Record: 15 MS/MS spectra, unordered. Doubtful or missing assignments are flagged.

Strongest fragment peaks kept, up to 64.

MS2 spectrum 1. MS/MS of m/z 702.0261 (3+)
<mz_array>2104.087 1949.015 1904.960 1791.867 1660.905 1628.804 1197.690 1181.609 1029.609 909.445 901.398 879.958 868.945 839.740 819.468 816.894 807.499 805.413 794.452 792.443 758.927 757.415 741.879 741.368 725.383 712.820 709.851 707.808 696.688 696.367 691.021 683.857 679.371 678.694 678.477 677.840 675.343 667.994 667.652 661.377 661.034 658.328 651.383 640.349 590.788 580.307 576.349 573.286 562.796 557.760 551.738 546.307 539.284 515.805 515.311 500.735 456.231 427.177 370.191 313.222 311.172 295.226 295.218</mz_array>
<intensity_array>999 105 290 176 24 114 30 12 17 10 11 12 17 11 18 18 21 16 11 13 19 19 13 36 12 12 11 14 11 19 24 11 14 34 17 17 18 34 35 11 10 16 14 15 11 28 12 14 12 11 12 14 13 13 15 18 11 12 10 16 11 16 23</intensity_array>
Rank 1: AKLYFDSVGHYSRPDVLH
Estimated confidence: 90%
Ion assignments:
580.31  y5+
640.35  y11++
683.86  y12++ +S
741.37  y13++ +D
1628.80  y14+ +F
1791.87  y15+ +Y
1904.96  y16+ +L
313.22  b3+ +AKL
868.95  b15++
1949.02  b17+ +VL
675.34  y12-NH3++
295.22  b3-H2O+
696.37  prec-NH3+++
2104.09  prec+

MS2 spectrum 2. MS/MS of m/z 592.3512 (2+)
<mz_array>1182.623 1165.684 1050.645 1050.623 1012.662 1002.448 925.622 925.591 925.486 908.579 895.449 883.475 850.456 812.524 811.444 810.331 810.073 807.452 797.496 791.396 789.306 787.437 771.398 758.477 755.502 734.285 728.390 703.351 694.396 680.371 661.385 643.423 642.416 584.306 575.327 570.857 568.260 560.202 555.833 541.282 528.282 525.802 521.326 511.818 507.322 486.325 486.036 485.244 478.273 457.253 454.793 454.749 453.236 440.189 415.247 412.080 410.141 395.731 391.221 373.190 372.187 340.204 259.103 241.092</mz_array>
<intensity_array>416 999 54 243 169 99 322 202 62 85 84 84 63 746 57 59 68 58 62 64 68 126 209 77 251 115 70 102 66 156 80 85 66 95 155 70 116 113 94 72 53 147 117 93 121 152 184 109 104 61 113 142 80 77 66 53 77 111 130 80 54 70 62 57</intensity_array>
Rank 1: [Carbamidomethyl]-NSIGIRPGKGK
Estimated confidence: 35%
Ion assignments:
642.42  y6+
755.50  y7+ +I
812.52  y8+ +G
925.59  y9+ +I
259.10  b2+ +[Carbamidomethyl]-NS
372.19  b3+ +I
908.58  y9-NH3+
454.79  y9-NH3++
241.09  b2-H2O+
680.37  b6-H2O+

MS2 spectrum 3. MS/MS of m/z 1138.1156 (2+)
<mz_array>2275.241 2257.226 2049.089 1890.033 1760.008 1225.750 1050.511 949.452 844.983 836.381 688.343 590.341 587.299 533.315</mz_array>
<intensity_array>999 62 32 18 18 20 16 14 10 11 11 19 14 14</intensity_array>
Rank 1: LIC[Carbamidomethyl]EATNFTPK[Carbamidomethyl]PITVSWLK
Estimated confidence: 35%
Ion assignments:
533.32  y4+
1225.75  y10+
844.98  y14++
1760.01  y15+ +A
2049.09  y17+ +C[Carbamidomethyl]E
587.30  b5+
688.34  b6+ +T
949.45  b8+ +NF
1050.51  b9+ +T
2275.24  prec+

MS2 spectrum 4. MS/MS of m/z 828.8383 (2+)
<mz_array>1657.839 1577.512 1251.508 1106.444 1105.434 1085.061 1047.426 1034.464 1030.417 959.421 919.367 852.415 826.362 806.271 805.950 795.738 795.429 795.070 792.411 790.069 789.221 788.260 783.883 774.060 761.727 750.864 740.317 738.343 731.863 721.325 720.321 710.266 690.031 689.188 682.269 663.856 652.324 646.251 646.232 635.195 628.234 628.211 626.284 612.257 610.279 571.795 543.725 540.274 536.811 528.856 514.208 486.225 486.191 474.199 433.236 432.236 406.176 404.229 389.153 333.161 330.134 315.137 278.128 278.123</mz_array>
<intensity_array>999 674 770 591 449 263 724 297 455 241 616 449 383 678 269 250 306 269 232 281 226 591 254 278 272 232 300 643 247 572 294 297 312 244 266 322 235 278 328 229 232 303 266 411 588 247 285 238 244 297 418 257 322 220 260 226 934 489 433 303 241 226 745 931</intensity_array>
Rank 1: EAENSDC[Carbamidomethyl]LQGFQVC[Carbamidomethyl]
Estimated confidence: 90%
Ion assignments:
278.12  y2+ +VC[Carbamidomethyl]
406.18  y3+ +Q
610.28  y5+ +GF
738.34  y6+ +Q
330.13  b3+ +EAE
646.23  b6+ +NSD
806.27  b7+ +C[Carbamidomethyl]
919.37  b8+ +L
1047.43  b9+ +Q
1251.51  b11+ +GF
389.15  y3-NH3+
628.21  b6-H2O+
788.26  b7-H2O+
789.22  b7-NH3+
333.16  internal QGF

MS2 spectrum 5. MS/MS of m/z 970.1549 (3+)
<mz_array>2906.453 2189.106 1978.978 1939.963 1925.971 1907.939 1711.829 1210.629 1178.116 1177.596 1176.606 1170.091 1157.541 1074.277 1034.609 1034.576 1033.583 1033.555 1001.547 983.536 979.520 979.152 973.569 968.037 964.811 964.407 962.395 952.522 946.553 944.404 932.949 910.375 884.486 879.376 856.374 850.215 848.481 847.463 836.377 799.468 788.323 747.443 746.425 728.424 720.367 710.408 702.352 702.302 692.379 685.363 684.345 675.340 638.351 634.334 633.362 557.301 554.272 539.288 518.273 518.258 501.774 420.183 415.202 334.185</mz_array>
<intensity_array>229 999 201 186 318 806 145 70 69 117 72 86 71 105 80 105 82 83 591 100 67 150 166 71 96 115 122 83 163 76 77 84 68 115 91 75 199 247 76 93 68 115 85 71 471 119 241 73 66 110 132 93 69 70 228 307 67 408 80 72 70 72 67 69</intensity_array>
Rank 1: unassigned

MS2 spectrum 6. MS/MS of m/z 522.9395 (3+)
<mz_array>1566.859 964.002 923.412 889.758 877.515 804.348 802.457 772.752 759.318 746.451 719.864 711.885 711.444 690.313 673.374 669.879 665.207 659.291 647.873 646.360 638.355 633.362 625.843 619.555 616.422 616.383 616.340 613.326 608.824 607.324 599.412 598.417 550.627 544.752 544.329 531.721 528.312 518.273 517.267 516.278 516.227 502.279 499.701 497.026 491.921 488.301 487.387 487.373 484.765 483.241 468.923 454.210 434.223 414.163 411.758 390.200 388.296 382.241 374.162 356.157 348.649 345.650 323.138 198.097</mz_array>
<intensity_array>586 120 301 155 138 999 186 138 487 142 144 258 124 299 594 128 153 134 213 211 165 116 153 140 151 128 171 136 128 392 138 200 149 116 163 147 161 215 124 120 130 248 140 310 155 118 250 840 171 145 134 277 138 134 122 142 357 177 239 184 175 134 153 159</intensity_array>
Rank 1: [Carbamidomethyl]-SMREEGGFEVIKK
Estimated confidence: 30%
Also possible: SM[Carbamidomethyl]REEGGFEVIKK (prob. 5%)
Ion assignments for the leading candidate:
388.30  y3+ +IKK
382.24  y6++ +FEV
877.52  y8+ +GG
646.36  y11++ +REE
711.89  y12++ +M
345.65  b5++
374.16  b6++ +G
746.45  y6-NH3+
531.72  b9-H2O++
517.27  prec-NH3+++

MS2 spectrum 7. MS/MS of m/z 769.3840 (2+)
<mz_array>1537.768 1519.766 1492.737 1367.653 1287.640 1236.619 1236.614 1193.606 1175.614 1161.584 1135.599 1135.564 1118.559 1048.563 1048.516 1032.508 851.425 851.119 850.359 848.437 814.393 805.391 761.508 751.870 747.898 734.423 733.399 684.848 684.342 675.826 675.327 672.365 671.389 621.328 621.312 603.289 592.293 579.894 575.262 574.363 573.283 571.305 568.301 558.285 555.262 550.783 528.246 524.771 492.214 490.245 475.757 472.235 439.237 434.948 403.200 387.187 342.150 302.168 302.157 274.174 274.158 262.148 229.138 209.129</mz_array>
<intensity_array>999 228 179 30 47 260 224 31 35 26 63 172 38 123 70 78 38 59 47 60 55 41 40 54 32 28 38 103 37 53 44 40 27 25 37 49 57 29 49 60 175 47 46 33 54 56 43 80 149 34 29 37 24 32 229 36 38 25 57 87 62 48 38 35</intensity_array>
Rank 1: [Carbamidomethyl]-IMTSTVDIKDDSR
Estimated confidence: 90%
Ion assignments:
262.15  y2+ +SR
492.21  y4+ +DD
1048.52  y9+
524.77  y9++
1135.56  y10+ +S
1236.61  y11+ +T
1367.65  y12+ +M
302.16  b2+ +[Carbamidomethyl]-IM
403.20  b3+ +T
805.39  b7+
1161.58  b10+ +IKD
675.33  y12-H2O++
675.83  y12-NH3++
274.16  a2+
1537.77  prec+

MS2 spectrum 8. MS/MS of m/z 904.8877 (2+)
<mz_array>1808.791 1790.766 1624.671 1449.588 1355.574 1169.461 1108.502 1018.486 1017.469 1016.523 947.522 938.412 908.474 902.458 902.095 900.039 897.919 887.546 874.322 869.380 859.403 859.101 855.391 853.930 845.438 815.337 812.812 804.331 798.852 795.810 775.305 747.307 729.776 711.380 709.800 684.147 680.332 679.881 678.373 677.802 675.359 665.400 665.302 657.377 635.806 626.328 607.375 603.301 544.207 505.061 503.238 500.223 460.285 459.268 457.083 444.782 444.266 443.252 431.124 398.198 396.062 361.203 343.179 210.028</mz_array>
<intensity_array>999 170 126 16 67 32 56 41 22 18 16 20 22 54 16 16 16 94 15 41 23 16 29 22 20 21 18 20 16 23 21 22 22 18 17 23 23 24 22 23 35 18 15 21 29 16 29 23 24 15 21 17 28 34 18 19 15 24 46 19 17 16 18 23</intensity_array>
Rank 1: AINGM[Oxidation]EC[Carbamidomethyl]N[Deamidated]GGNSGAVNAR
Estimated confidence: 85%
Ion assignments:
459.27  y4+
845.44  y9+
902.46  y10+ +G
1017.47  y11+ +N[Deamidated]
1624.67  y16+
869.38  y17++ +I
503.24  b5+
1449.59  b15+
343.18  y3-NH3+
747.31  y15-NH3++
804.33  y16-NH3++
1808.79  prec+

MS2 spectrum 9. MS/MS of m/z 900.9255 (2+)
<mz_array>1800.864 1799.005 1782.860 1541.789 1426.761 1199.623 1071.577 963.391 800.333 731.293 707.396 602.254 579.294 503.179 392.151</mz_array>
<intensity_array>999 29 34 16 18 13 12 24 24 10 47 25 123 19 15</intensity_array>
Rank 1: [Carbamidomethyl]-SDDQVESYIKPSYGR
Estimated confidence: 35%
Ion assignments:
579.29  y5+
707.40  y6+ +K
1199.62  y10+
1426.76  y12+ +QV
1541.79  y13+ +D
503.18  b4+
602.25  b5+ +V
731.29  b6+ +E
800.33  b7-H2O+
963.39  b8-H2O+
1800.86  prec+

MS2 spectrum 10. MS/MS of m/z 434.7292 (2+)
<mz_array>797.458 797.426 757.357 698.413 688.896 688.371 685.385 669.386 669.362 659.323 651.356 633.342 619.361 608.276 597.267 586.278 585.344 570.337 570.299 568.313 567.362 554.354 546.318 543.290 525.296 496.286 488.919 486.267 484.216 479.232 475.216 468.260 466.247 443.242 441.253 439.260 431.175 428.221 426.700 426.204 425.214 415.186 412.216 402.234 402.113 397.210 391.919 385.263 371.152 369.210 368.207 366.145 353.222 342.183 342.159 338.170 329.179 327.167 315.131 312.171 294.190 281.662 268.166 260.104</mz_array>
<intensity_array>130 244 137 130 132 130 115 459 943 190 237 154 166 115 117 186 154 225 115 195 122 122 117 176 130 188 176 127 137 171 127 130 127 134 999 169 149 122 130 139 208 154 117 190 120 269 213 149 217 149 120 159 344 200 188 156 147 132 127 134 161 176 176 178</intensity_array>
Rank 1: AGADIVSVH
Estimated confidence: 98%
Ion assignments:
342.18  y3+ +SVH
441.25  y4+ +V
669.36  y6+ +DI
797.43  y8+ +GA
315.13  b4+
428.22  b5+ +I
651.36  y6-H2O+

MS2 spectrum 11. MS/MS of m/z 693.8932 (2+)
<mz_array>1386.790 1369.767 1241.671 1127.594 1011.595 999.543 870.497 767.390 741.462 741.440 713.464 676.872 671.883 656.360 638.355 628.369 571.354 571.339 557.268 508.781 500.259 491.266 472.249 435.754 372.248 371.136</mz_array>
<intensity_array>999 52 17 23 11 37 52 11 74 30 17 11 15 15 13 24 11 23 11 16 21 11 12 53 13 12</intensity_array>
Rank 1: [Carbamidomethyl]-RFPIGLEEQIK
Estimated confidence: 45%
Ion assignments:
571.34  b4+
628.37  b5+ +G
741.44  b6+ +L
870.50  b7+ +E
435.75  b7++
999.54  b8+ +E
500.26  b8++
1127.59  b9+ +Q
491.27  b8-H2O++
1386.79  prec+

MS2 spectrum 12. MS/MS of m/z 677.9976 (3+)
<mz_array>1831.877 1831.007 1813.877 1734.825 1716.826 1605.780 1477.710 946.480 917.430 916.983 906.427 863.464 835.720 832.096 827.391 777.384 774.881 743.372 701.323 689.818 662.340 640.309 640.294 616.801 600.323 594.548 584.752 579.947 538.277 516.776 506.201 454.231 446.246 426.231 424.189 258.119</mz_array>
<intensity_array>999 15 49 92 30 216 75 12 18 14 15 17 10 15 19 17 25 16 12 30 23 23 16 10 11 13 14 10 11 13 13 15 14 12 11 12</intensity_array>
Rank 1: SIPEGAVVC[Carbamidomethyl]NVEH[Carbamidomethyl]HVGDR
Estimated confidence: 35%
Also possible: SIPEGAVVC[Carbamidomethyl]NVEHH[Carbamidomethyl]VGDR (prob. 35%)
Ion assignments for the leading candidate:
446.25  y4+
777.38  y6+ +H[Carbamidomethyl]H
906.43  y7+ +E
640.29  y10++ +C[Carbamidomethyl]NV
689.82  y11++ +V
1477.71  y12+ +V
774.88  y13++ +A
1605.78  y14+ +G
1734.83  y15+ +E
1831.88  y16+ +P
1716.83  y15-H2O+
1813.88  y16-H2O+

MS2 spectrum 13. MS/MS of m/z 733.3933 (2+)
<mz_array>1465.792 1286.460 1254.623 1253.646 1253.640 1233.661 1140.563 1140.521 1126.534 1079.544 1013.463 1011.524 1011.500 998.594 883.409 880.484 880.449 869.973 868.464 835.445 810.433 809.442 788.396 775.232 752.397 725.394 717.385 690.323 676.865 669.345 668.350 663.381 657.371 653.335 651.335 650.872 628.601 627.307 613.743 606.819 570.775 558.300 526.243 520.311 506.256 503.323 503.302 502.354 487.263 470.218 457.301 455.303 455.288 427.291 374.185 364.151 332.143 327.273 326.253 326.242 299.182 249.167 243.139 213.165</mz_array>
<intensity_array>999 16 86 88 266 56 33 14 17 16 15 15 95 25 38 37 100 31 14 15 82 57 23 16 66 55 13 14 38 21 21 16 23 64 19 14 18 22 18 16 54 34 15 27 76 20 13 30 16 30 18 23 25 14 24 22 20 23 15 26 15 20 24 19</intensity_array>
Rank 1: IVLEMAGVENALGK plus a sodium ion in place of a proton (+21.982 Da), site not determined
Estimated confidence: 90%
Ion assignments:
653.34  y6+
752.40  y7+ +V
880.45  y9+ +AG
1011.50  y10+ +M
506.26  y10++
1140.52  y11+ +E
570.78  y11++
1253.64  y12+ +L
627.31  y12++
676.87  y13++ +V
213.17  b2+ +IV
326.24  b3+ +L
455.29  b4+ +E
657.37  b6+ +MA
668.35  y13-NH3++

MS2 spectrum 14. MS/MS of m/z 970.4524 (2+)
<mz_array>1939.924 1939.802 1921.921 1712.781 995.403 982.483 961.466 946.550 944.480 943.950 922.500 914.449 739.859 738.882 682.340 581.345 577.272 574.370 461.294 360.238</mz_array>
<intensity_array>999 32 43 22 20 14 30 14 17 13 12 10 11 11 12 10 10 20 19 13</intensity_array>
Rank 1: [Carbamidomethyl]-GLAYDTSDDQQDITRGK
Estimated confidence: 35%
Ion assignments:
360.24  y3+ +RGK
461.29  y4+ +T
574.37  y5+ +I
682.34  y12++
1712.78  y15+ +AYD
577.27  b5+
995.40  b9+
961.47  prec-H2O++
1939.92  prec+

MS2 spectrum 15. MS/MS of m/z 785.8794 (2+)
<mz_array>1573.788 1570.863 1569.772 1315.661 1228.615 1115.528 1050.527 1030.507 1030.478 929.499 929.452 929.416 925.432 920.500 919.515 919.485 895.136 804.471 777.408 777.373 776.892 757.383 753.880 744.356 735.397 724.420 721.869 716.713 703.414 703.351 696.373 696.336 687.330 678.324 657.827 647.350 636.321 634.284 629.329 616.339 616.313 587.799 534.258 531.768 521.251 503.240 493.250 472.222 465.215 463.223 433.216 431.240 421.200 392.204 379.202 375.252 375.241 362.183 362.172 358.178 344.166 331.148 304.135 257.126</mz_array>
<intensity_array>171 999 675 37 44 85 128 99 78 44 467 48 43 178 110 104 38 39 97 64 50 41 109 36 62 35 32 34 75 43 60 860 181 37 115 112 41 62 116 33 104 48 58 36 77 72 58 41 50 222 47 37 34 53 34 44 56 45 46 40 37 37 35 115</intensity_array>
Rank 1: AGGAYTMN[Deamidated]TASAVTVR
Estimated confidence: 65%
Ion assignments:
375.24  y3+ +TVR
703.41  y7+
804.47  y8+ +T
919.49  y9+ +N[Deamidated]
1050.53  y10+ +M
657.83  y12++ +YT
721.87  y14++ +GA
257.13  b4+
776.89  prec-H2O++
777.37  prec-NH3++

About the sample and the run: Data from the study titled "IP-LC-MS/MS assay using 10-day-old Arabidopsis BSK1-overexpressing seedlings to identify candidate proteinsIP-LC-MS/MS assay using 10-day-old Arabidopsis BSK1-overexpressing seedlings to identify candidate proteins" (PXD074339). Sample source (organism): Arabidopsis thaliana. Sample conditions: material: seedlings; time: 10 days; extract: anti-GFP immunoprecipitation. The digestion used trypsin. Instrument and fragmentation method: timsTOF Pro, CID.